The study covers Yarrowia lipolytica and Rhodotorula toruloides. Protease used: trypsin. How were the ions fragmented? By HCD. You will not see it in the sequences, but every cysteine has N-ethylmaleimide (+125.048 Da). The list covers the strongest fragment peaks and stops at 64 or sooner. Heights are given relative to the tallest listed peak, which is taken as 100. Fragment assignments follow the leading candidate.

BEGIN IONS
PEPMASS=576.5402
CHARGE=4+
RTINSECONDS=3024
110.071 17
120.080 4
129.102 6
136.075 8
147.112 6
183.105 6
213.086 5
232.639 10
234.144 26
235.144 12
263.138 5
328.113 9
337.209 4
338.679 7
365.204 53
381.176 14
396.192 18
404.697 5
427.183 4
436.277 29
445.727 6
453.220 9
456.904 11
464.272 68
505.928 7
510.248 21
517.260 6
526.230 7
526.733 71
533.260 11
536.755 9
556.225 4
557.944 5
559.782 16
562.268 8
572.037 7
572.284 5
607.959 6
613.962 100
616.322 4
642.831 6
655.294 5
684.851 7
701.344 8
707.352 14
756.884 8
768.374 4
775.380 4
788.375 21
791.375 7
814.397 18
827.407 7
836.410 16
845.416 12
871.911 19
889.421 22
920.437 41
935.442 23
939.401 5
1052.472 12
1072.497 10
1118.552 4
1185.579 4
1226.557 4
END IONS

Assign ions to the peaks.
[(147.112, "y_1 +K"), (234.144, "y_2 +S"), (517.260, "y_5 +PAD"), (701.344, "y_7 +SP"), (788.375, "y_8 +S"), (935.442, "y_9 +F"), (1072.497, "y_10 +H"), (536.755, "y_10(2+)"), (1185.579, "y_11 +L"), (642.831, "y_12(2+) +V"), (707.352, "y_13(2+) +E"), (756.884, "y_14(2+) +V"), (814.397, "y_15(2+) +D"), (871.911, "y_16(2+) +D"), (920.437, "y_17(2+) +P"), (613.962, "y_17(3+)"), (365.204, "b_3 +RAH"), (183.105, "b_3(2+)"), (464.272, "b_4 +V"), (232.639, "b_4(2+)"), (338.679, "b_6(2+) +PD"), (791.375, "b_7 +D"), (396.192, "b_7(2+)"), (445.727, "b_8(2+) +V"), (510.248, "b_9(2+) +E"), (1118.552, "b_10 +V"), (559.782, "b_10(2+)"), (616.322, "b_11(2+) +L"), (684.851, "b_12(2+) +H"), (456.904, "b_12(3+)"), (505.928, "b_13(3+) +F"), (845.416, "b_15(2+) +SS"), (129.102, "y_1-H2O"), (836.410, "b_15-H2O(2+)"), (337.209, "a_3"), (436.277, "a_4"), (572.037, "p-H2O(4+)"), (572.284, "p-NH3(4+)"), (213.086, "int(PD)"), (328.113, "int(PDD)"), (381.176, "int(PPAD)"), (427.183, "int(VPDD)"), (556.225, "int(PDDVE)"), (655.294, "int(PDDVEV)"), (110.071, "H immonium"), (120.080, "F immonium")]

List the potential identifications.
RAHVPDDVEVLHFSSPPADSK [99%]